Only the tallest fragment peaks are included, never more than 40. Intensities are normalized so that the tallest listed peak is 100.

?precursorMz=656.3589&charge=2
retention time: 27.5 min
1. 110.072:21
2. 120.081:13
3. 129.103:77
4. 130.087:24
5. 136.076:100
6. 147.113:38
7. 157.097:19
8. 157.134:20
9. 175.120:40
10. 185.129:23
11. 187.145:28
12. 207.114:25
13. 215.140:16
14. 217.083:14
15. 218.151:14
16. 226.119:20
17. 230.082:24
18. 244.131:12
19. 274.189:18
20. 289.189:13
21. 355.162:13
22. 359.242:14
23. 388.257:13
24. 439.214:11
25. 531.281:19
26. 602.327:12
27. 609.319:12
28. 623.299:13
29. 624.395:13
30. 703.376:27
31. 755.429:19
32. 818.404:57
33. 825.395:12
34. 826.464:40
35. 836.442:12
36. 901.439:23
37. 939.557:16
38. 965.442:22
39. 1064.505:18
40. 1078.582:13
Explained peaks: y1 +K 147.113 | y2 +A 218.151 | y3 +A 289.189 | y4 +V 388.257 | y6 +HV 624.395 | y7 +M 755.429 | y8 +A 826.464 | y9 +I 939.557 | b2 +VG 157.097 | b3 +S 244.131 | b8 825.395 | y1-NH3 130.087 | b3-H2O 226.119 | b4-H2O 355.162 | a2 129.103 | int(AMHV) 439.214 | immonium H 110.072
Peptide call: VGSEIAMHVVAAK
Conf.: 50%
Next best: VGSELAMHVVAAK (50%)
Leucine and isoleucine cannot be told apart here.
Measured neutral mass: 1310.703 Da

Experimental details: The protease used was trypsin. Fragmented by HCD.